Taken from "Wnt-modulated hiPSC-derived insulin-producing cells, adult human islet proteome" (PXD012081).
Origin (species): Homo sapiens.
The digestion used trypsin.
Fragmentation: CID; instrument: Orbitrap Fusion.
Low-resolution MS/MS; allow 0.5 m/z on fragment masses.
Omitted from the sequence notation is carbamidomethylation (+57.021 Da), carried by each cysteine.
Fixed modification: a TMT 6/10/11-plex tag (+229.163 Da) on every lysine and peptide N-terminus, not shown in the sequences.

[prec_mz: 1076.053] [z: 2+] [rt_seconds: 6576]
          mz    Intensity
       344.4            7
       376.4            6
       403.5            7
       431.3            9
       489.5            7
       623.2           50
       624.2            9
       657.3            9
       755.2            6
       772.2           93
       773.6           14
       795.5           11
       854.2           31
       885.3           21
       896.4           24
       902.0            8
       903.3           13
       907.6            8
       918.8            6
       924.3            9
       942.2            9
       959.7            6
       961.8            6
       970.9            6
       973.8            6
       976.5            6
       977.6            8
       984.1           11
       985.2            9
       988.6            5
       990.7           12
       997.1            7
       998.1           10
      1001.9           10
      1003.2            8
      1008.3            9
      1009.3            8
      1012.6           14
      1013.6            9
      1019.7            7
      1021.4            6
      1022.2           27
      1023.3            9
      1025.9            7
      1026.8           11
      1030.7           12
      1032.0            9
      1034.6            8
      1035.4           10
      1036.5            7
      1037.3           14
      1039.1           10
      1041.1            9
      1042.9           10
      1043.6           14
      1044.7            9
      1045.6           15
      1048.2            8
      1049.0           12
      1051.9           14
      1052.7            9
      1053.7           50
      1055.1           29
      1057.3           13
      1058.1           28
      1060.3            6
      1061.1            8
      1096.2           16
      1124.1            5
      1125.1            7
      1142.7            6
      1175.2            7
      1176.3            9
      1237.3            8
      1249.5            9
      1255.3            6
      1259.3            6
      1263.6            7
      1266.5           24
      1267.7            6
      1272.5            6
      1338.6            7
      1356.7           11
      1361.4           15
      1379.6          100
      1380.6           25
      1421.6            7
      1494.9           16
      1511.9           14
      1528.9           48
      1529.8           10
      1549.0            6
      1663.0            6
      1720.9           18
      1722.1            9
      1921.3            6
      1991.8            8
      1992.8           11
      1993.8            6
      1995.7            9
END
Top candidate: NSPEDLGLSLTGDSCK, 0.99
Theoretical neutral mass: 2150.0931 Da
Bond coverage: 11 of 15
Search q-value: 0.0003
Source protein: TP53-binding protein 1 (TP53BP1, Q12888)
Measured neutral mass: 2150.091 Da
Identified fragments:
376.4: y1 +K
623.2: y3 +SC
795.5: y5 +GD
896.4: y6 +T
1096.2: y8 +SL
1266.5: y10 +GL
1379.6: y11 +L
1494.9: y12 +D
1720.9: y14 +PE
431.3: b2 +NS
657.3: b4 +PE
772.2: b5 +D
885.3: b6 +L
942.2: b7 +G
1142.7: b9 +LS
1356.7: b11 +LT
1528.9: b13 +GD
1249.5: y10-NH3
755.2: b5-NH3
924.3: b7-H2O
1037.3: b8-H2O
1338.6: b11-H2O
624.2: y3 iso1
1267.7: y10 iso1
1380.6: y11 iso1
1529.8: b13 iso1